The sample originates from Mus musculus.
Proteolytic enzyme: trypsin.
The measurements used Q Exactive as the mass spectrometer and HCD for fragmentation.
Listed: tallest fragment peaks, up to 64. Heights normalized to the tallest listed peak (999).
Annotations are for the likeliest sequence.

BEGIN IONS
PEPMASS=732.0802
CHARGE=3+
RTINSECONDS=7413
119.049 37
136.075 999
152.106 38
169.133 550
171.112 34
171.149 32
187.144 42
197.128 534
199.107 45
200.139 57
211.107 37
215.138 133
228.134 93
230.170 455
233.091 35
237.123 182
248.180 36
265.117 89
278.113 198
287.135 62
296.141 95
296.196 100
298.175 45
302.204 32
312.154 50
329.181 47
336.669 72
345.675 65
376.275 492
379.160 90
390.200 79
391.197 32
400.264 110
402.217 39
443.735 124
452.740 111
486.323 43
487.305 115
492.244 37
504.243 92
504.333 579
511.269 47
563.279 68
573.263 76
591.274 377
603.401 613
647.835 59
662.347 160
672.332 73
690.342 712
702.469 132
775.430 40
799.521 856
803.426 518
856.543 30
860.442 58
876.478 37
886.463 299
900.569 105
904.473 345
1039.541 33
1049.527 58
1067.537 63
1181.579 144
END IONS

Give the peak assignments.
376.28 -> y1, 504.33 -> y2, 603.40 -> y3, 302.20 -> y3++, 702.47 -> y4, 799.52 -> y5, 400.26 -> y5++, 900.57 -> y6, 390.20 -> b1, 504.24 -> b2, 591.27 -> b3, 690.34 -> b4, 803.43 -> b5, 904.47 -> b6, 1067.54 -> b7, 1181.58 -> b8, 486.32 -> y2-H2O, 487.31 -> y2-NH3, 573.26 -> b3-H2O, 672.33 -> b4-H2O, 886.46 -> b6-H2O, 1049.53 -> b7-H2O, 563.28 -> a3, 662.35 -> a4, 775.43 -> a5, 876.48 -> a6, 1039.54 -> a7, 169.13 -> PV-CO internal, 171.11 -> TP-CO internal, 187.14 -> LT-CO internal, 197.13 -> PV internal, 199.11 -> TP internal, 200.14 -> NL-CO internal, 215.14 -> LT internal, 228.13 -> NL internal, 237.12 -> TY-CO internal, 265.12 -> TY internal, 278.11 -> YN internal, 296.20 -> PVV internal, 298.18 -> TPV internal, 329.18 -> NLT internal, 379.16 -> TYN internal, 391.20 -> YNL internal, 492.24 -> LTYN internal, 136.08 -> immonium Y, 230.17 -> tag ion

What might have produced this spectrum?
(tmt)-C(cam)NSVLTYNLTPVVQK(tmt)
Conf.: 99%
Could also be: -

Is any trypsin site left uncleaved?
It has none.

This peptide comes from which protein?
Lysosome-associated membrane glycoprotein 2 (Lamp2, P17047), residues 149 to 163.

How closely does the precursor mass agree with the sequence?
The theoretical value, m/z 732.0817, yields a relative error of -2.1 ppm.